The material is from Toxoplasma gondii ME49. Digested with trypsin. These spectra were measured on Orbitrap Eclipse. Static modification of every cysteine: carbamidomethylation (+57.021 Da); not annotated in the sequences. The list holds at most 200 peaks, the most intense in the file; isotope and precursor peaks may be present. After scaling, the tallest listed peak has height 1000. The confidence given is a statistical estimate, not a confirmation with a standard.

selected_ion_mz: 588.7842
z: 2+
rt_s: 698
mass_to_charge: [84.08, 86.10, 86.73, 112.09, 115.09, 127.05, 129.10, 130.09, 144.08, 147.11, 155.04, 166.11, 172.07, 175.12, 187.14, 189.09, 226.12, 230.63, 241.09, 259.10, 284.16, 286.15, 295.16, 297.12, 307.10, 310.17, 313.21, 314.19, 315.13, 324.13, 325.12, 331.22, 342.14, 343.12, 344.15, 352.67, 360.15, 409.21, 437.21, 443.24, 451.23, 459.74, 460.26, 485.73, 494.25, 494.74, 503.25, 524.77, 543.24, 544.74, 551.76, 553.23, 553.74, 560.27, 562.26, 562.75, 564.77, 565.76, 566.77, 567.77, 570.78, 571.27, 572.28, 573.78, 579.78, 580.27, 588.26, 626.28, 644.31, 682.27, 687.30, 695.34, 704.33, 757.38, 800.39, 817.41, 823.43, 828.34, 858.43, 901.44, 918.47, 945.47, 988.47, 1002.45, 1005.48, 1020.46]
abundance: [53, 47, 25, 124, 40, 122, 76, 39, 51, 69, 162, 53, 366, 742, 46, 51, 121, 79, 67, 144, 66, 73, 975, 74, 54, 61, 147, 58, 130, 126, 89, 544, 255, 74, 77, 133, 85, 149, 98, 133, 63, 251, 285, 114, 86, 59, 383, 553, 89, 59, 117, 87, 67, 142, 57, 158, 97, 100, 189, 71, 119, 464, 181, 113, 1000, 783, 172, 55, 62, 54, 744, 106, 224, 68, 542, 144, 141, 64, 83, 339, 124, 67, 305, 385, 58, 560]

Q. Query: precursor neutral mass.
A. 1175.554 Da, which is the difference m/z − 1.00728 multiplied by 2.

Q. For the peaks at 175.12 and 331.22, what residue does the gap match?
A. Spacing 156.10 -> arginine (R), residue mass 156.10.

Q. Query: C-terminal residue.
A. R = arginine.

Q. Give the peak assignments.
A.
y_1: 175.12
y_2: 331.22
y_3: 460.26
y_5: 704.33
y_5^2+: 352.67
y_6: 817.41
y_6^2+: 409.21
y_7: 918.47
y_7^2+: 459.74
y_8^2+: 503.25
y_9^2+: 560.27
b_2: 172.07
b_3: 259.10
b_4: 360.15
b_9: 1002.45
y_2-18: 313.21
y_2-17: 314.19
y_3-17: 443.24
y_5-17: 687.30
y_5-17^2+: 344.15
y_6-17: 800.39
y_7-17: 901.44
y_7-17^2+: 451.23
y_8-17: 988.47
y_8-18^2+: 494.25
y_8-17^2+: 494.74
y_9-17^2+: 551.76
b_2-17: 155.04
b_3-18: 241.09
b_4-18: 342.14
b_4-17: 343.12
b_8-18: 828.34
a_2: 144.08
precursor-18^2+: 579.78
precursor-17^2+: 580.27
int. ST: 189.09
int. ER: 286.15
imm(L/I): 86.10
imm(R-17): 112.09

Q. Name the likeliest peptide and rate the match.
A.
  GNSTLDEERR	confident, 99%

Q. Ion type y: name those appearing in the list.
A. y1, y2, y3, y5, y6, y7, y8 and y9.